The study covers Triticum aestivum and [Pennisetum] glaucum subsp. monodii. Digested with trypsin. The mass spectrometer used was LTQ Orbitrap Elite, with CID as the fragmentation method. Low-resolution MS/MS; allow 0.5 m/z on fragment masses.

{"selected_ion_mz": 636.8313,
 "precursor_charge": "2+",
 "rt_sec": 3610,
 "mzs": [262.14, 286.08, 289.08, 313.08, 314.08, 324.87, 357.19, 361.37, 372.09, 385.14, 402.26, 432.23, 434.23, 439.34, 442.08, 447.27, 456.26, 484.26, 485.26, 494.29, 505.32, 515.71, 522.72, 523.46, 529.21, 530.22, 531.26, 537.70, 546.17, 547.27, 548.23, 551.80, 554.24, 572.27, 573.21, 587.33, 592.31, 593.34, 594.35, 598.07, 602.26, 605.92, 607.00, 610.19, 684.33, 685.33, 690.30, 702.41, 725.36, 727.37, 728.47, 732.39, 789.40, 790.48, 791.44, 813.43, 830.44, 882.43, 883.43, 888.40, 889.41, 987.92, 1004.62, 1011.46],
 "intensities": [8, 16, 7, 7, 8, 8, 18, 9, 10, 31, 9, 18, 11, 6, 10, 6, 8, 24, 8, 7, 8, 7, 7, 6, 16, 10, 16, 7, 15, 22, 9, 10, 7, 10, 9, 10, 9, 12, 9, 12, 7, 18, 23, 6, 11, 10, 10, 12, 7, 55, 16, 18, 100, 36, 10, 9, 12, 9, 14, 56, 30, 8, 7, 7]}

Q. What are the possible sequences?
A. VADVVGNADAVSR - 99%

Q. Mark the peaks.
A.
262.14,y2
432.23,y4
547.27,y5
732.39,y7
789.40,y8
888.40,y9
494.29,y10++
551.80,y11++
587.33,y12++
286.08,b3
385.14,b4
484.26,b5
1011.46,b11
529.21,y5-H2O
357.19,a4
456.26,a5
813.43,a9
485.26,b5 isotope
548.23,y5 isotope
790.48,y8 isotope
889.41,y9 isotope

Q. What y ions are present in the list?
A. y2, y4, y5, y7, y8, y9, y10, y11 and y12.